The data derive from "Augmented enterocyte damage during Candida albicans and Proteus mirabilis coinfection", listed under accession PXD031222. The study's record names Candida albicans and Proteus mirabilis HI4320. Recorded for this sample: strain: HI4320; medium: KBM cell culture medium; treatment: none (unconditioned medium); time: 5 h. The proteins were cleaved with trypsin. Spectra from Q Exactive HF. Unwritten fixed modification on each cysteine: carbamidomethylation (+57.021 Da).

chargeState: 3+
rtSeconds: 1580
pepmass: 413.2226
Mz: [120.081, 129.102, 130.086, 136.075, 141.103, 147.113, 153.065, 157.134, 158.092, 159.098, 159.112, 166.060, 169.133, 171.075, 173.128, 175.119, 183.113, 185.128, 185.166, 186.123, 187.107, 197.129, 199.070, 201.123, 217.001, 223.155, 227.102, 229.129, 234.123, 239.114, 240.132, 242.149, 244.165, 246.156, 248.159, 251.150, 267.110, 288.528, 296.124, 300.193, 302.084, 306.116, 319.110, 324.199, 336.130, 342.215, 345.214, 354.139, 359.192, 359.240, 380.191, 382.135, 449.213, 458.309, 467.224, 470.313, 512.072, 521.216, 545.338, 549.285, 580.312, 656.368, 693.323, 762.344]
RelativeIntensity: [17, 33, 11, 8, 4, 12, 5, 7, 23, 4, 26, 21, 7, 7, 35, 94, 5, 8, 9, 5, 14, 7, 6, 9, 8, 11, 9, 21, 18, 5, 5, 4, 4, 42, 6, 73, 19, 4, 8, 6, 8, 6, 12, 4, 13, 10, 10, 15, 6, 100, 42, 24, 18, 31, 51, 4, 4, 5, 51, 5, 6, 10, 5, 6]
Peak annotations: 359.240 -> y3, 175.119 -> y1, 251.150 -> b2, 467.224 -> b4, 545.338 -> y5, 380.191 -> b3, 246.156 -> y2, 458.309 -> y4, 159.112 -> int. SV-CO, 158.092 -> y1-NH3, 229.129 -> y2-NH3, 267.110 -> int. HE, 449.213 -> b4-H2O, 354.139 -> int. HES, 187.107 -> int. SV, 336.130 -> int. HES-H2O, 223.155 -> a2, 656.368 -> y6-H2O, 342.215 -> y3-NH3, 227.102 -> int. PE, 185.128 -> int. IA, 157.134 -> int. IA-CO, 762.344 -> b7-H2O, 300.193 -> int. SVI, 239.114 -> int. HE-CO, 693.323 -> b6
Call: IHESPESVIAR
Reliability: 0.99
Mods: none
Formula: C53H88N16O18
Calculated monoisotopic mass: 1236.6463 Da
Intensity explained: 67%
Backbone bonds with an ion: 8 of 10
From protein: tRNA-2-methylthio-N(6)-dimethylallyladenosine synthase (miaB, B4EV28)
Protein positions: 452-462
Protein's organism: Proteus mirabilis
Observed mass: 1236.646 Da